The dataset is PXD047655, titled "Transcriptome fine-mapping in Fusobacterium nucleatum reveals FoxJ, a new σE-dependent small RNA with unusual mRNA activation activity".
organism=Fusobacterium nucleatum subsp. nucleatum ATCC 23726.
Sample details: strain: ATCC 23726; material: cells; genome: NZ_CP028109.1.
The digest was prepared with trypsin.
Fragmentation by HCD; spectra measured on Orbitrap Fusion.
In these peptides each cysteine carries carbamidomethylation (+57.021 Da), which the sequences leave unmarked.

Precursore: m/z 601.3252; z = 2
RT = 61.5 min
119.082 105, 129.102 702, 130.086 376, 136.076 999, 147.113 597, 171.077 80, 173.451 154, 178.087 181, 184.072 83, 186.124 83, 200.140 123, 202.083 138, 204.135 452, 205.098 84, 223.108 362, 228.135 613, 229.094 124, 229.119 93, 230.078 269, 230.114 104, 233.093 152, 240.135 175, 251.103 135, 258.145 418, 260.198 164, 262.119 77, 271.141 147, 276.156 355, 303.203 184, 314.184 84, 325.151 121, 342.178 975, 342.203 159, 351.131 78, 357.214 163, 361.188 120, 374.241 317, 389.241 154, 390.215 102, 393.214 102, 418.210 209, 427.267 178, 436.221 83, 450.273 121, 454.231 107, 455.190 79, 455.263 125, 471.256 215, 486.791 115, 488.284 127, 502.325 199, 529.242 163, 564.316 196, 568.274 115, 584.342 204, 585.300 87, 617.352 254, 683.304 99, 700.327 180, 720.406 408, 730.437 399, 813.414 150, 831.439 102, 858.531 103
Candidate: NDNKLDLLEK
ID confidence: 99%
Modifications: none
Elemental formula: C51H88N14O19
Calculated mass: 1200.6350 Da
Explained intensity: 38%
Bond coverage: 8 of 9
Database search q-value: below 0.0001
From protein: UTP--glucose-1-phosphate uridylyltransferase (galU, D5REW6)
Residues: 87-96
Observed mass: 1200.636 Da
Order taken from the database: N1-D2
Fragment matches:
y1	147.113
y2	276.156
y3	389.241
y4	502.325
y5	617.352
y6	730.437
y7	858.531
y8 2+	486.791
b2	230.078
b5	585.300
b6	700.327
b7	813.414
y1-H2O	129.102
y1-NH3	130.086
y2-H2O	258.145
b4-NH3	455.190
b5-NH3	568.274
b6-NH3	683.304
a2	202.083
int. LDL	342.203
int. KLD	357.214
int. DNKL	471.256
Likely co-fragmented peptide: YSTQGVNFVGK (2+, m/z 600.30): y2 204.135, b2 251.103, y3 303.203, y4 450.273, y5 564.316, y7 720.406